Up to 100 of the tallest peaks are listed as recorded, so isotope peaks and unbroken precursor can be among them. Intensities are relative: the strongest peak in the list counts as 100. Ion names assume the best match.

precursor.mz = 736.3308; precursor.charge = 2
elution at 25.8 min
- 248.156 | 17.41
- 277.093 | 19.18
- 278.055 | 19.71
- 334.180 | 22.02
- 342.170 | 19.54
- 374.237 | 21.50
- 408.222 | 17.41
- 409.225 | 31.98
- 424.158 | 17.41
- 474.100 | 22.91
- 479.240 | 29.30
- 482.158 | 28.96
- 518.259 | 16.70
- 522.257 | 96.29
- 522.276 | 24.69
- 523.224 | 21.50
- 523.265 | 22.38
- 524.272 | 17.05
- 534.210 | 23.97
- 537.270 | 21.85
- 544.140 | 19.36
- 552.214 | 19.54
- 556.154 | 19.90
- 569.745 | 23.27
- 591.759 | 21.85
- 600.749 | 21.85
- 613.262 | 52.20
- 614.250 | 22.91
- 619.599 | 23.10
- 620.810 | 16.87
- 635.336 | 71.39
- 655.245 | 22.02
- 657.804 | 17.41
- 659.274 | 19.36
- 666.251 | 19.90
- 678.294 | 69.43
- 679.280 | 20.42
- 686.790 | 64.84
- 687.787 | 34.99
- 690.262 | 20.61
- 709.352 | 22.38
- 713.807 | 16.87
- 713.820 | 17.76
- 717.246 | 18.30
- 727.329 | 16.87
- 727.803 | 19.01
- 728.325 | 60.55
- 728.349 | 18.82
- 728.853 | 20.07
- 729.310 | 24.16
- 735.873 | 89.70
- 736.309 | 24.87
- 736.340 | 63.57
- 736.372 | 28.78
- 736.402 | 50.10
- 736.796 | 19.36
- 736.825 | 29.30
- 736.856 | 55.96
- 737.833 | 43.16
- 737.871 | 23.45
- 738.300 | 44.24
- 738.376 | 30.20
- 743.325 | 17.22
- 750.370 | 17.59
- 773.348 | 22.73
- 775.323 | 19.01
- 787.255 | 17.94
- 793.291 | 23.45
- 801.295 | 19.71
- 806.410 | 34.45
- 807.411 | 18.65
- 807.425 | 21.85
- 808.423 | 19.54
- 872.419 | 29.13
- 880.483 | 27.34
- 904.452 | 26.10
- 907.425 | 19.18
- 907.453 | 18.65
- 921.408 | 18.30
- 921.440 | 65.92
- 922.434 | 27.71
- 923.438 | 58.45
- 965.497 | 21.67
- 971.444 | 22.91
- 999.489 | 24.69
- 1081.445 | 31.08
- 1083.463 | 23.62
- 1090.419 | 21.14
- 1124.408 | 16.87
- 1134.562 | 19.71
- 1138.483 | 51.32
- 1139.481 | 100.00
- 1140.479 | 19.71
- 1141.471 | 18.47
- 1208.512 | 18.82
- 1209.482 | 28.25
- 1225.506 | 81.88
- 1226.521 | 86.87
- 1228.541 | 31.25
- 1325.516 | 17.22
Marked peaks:
ion	m/z
y3	408.222
y4	522.276
y5	635.336
y7	806.410
y8	921.440
y9	1081.445
y10	1138.483
y10 2+	569.745
y11	1225.506
y11 2+	613.262
y12 2+	686.790
b3	334.180
b6	666.251
y11-NH3	1208.512
y12-NH3 2+	678.294
precursor-H2O 2+	727.329
precursor-NH3 2+	727.803
y7 isotope	807.411
y11 isotope	1226.521
Plausible peptides:
* VFSGC(cam)DGNLNNFK, probability 0.99
PTMs: carbamidomethylation on C5; Elemental formula: C63H94N18O21S; Monoisotopic mass: 1470.6562 Da; Intensity explained: 26%; Bonds covered: 9 of 12; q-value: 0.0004; Measured neutral mass: 1470.647 Da; Peptide ends: one end was not made by the enzyme

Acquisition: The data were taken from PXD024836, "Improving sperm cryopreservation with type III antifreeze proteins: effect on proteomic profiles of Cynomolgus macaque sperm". Washed sperm were sonicated in lysis buffer, and protein was quantified by BCA and digested with trypsin. Peptides were separated on a 25 cm C18 column with a nanoElute UHPLC and analysed label-free on a timsTOF Pro in PASEF mode. Recorded for this sample: organism: Macaca fascicularis; material: sperm. Protein cleavage by trypsin. The data come from timsTOF Pro.